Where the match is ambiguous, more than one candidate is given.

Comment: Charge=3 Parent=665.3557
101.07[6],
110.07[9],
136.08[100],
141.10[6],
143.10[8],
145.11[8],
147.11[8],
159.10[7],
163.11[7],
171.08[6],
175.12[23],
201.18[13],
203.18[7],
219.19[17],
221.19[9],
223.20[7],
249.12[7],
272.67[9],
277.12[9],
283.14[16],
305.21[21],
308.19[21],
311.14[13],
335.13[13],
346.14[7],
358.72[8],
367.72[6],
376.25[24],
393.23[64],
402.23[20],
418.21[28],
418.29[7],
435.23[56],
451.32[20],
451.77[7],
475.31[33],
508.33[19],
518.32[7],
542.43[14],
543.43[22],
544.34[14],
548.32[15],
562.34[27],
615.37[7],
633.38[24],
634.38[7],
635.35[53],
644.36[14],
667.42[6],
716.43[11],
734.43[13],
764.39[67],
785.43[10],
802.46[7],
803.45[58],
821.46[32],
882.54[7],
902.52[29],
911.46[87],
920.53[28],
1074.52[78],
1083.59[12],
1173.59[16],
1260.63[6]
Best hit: (+304.21)-AVSATSVYFESLPYR
Chance of being right: 0.99
PTMs: an iTRAQ 8-plex tag on the N-terminus; Molecular formula: C85[13C]7H140N21[15N]O27; Monoisotopic mass: 1993.0463 Da; Mass error: -0.5 ppm; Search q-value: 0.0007; Protein: Serine hydroxymethyltransferase (PTTT1_LOCUS44092, A0A8J9TKJ8); Protein positions: 147-161
Peak identities: 136.08 = immonium Y, 175.12 = y1, 249.12 = internal FE-28, 277.12 = internal FE, 283.14 = internal YF-28, 305.21 = cleaved tag, 311.14 = internal YF, 376.25 = b1, 418.21 = y3-17, 435.23 = y3, 475.31 = b2, 544.34 = b3-18, 548.32 = y4, 562.34 = b3, 615.37 = b4-18, 633.38 = b4, 635.35 = y5, 716.43 = b5-18, 734.43 = b5, 764.39 = y6, 803.45 = b6-18, 821.46 = b6, 902.52 = b7-18, 911.46 = y7, 920.53 = b7, 1074.52 = y8, 1083.59 = b8, 1173.59 = y9, 1260.63 = y10

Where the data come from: The specimen is from Phaeodactylum tricornutum. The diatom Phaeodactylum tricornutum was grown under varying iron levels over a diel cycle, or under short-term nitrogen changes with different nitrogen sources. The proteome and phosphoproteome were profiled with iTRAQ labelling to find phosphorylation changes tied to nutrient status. Sample conditions: material: cells. Proteins were proteolysed with trypsin. Acquisition instrument: LTQ Orbitrap Velos.